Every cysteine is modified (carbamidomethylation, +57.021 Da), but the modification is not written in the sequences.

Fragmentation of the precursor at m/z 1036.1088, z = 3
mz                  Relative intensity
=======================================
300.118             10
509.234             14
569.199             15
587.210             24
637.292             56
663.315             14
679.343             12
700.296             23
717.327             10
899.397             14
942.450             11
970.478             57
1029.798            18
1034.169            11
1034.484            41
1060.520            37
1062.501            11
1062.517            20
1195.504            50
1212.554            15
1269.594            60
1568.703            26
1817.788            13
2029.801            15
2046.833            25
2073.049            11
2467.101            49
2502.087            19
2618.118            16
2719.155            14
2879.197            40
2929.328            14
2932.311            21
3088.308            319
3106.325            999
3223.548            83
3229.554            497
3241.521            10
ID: QVCTDINECETGQHN[+0.9840]CVPNSVCINTR, 25% or QVCTDIN[+0.9840]ECETGQHNCVPNSVCINTR, 20% or QVCTDINECETGQ[+0.9840]HNCVPNSVCINTR, 10% or other, 45%
Localization is not certain.
Measured neutral mass: 3105.305 Da
Explained peaks for the first candidate: {"587.210": "b5-NH3+", "700.296": "b6-NH3+", "717.327": "b6+", "1060.520": "y9+", "1195.504": "y20++", "2029.801": "b17-NH3+", "2618.118": "y22+", "2719.155": "y23+", "2879.197": "y24+", "3106.325": "parent+"}

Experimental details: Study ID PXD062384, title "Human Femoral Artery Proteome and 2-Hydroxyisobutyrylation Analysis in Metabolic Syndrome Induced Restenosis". The sample was taken from Homo sapiens. Protease for the digest: trypsin. MS/MS acquired on timsTOF Pro. These are deconvoluted peaks, so an ion of higher charge, the precursor included, can appear at its 1+ m/z.